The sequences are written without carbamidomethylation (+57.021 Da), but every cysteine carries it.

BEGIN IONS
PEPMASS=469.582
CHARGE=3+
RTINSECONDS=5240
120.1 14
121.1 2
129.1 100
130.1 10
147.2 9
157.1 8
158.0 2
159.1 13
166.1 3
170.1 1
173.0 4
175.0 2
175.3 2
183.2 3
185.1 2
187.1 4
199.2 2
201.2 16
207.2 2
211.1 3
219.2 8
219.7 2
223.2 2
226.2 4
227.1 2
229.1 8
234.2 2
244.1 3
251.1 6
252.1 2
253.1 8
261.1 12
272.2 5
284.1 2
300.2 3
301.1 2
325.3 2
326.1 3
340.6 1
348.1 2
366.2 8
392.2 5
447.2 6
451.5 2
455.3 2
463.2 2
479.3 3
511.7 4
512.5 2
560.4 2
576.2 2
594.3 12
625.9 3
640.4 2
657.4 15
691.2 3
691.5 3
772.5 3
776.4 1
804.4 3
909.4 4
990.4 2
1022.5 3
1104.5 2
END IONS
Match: GVDILHDPLWNK
Confidence: high, 99%
Molecular formula: C65H99N17O18 | Species: Prymnesium parvum
Fragment assignments:
129.1  a_2 or y_1-18
147.2  y_1
157.1  b_2
159.1  W immonium
261.1  y_2
272.2  b_3
447.2  y_3
455.3  y_7^2
625.9  y_10^2
657.4  y_5
772.5  y_6
909.4  y_7
1022.5  y_8

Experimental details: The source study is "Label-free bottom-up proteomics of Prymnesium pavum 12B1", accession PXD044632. Sample origin: Prymnesium parvum. Experimental condition: strain: 12B1; material: lyophilized cell pellet; extract: tryptic peptides (urea/SDS lysate). The peptides result from digestion with trypsin. For these measurements the instrument was Orbitrap Fusion and fragmentation was done by HCD. Fragment m/z values are accurate only to about 0.5.